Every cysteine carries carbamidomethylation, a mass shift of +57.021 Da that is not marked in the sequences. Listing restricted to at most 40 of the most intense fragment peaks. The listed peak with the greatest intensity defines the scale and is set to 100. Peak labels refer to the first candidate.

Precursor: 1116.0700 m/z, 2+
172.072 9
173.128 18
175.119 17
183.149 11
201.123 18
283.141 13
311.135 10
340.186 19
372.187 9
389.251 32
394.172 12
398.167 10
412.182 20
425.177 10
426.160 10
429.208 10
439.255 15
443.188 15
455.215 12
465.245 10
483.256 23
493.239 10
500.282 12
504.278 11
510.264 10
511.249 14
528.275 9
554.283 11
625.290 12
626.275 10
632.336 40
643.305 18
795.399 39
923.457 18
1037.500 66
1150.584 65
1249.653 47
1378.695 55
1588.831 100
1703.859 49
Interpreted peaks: 175.119 (y1); 389.251 (y3); 504.278 (y4); 632.336 (y6); 795.399 (y7); 923.457 (y8); 1037.500 (y9); 1150.584 (y10); 1249.653 (y11); 1378.695 (y12); 1588.831 (y14); 1703.859 (y15); 201.123 (b2); 372.187 (b4); 429.208 (b5); 528.275 (b6); 643.305 (b7); 412.182 (b5-NH3); 510.264 (b6-H2O); 511.249 (b6-NH3); 625.290 (b7-H2O); 626.275 (b7-NH3); 173.128 (a2); 500.282 (a6); 172.072 (int(GN)); 340.186 (int(PIE)); 439.255 (int(PIEV)); 455.215 (int(DPIE))
Sequence: SLGNGVDPIEVINQYGADTLR 99%
Mods: none | Formula: C96H155N27O34 | Theoretical neutral mass: 2230.1230 Da | Backbone bonds with an ion: 15 of 20 | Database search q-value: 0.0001 | Protein match: Valine--tRNA ligase (valS, A0A857DKL6) | Residues: 531-551 | Residues the ladder does not order: S1-L2, G3-N4, P8-I9, G16-A17, T19-L20

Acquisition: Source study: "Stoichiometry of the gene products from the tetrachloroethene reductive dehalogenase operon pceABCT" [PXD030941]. The sample was sourced from Dehalobacter restrictus. The peptides result from digestion with trypsin. Instrument: Orbitrap Exploris 480, HCD.